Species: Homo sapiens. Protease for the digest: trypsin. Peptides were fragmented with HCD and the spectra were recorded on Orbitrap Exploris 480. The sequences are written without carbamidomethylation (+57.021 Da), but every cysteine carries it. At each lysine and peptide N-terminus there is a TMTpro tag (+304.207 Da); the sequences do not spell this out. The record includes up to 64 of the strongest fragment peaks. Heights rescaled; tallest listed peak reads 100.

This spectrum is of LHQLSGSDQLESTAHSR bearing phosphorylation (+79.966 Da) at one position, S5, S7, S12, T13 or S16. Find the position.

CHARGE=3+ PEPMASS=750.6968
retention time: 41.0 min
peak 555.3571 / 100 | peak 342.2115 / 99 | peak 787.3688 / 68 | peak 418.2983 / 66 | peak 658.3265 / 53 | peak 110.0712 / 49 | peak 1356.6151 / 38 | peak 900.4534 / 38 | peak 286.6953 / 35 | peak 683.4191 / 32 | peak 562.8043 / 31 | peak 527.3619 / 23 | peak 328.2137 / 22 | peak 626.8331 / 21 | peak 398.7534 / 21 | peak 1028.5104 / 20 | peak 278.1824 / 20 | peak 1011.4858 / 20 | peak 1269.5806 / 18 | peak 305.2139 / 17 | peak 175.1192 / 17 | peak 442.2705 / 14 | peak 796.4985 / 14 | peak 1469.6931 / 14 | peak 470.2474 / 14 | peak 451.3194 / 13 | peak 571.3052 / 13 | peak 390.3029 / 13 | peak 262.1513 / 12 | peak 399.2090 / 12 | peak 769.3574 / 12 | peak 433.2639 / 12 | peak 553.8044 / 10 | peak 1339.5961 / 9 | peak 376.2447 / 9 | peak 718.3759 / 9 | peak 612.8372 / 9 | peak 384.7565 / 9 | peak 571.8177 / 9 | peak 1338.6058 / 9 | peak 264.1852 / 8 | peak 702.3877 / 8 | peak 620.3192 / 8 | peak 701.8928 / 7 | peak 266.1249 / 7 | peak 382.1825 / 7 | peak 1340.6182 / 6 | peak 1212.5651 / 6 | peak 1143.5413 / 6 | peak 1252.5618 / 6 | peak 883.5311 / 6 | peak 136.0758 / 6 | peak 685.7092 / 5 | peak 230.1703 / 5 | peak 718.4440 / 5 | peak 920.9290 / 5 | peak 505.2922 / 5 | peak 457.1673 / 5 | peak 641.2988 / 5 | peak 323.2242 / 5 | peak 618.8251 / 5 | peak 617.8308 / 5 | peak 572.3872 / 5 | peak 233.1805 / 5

Localized to S7: LHQLSGS(ph)DQLESTAHSR. Agreement with b5^2 at 442.2705 and b5 at 883.5311 is found for S7 but not for S5. Placement on S7 fits y6 at 658.3265, y7 at 787.3688 and y8 at 900.4534; placement on S12 does not. The modification must be on S7, not on T13, to fit y6 at 658.3265, y7 at 787.3688 and y8 at 900.4534.

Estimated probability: 0.99
Fragment assignments:
- y1, 175.1192
- y2, 262.1513
- y3, 399.2090
- y4, 470.2474
- y6, 658.3265
- y7, 787.3688
- y8, 900.4534
- y9, 1028.5104
- y10, 1143.5413
- b1, 418.2983
- b2, 555.3571
- b2^2, 278.1824
- b3, 683.4191
- b3^2, 342.2115
- b4, 796.4985
- b4^2, 398.7534
- b5, 883.5311
- b5^2, 442.2705
- y3-NH3, 382.1825
- y6-NH3, 641.2988
- y7-H2O, 769.3574
- y9-NH3, 1011.4858
- y11-H3PO4, 1212.5651
- y12-H3PO4, 1269.5806
- y13-H3PO4, 1356.6151
- y14-H3PO4, 1469.6931
- b5-H2O^2, 433.2639
- b7-H3PO4^2, 505.2922
- b8-H3PO4^2, 562.8043
- b9-H3PO4^2, 626.8331
- a1, 390.3029
- a2, 527.3619
- internal HQ, 266.1249
- Imm-H, 110.0712
- cleaved tag, 305.2139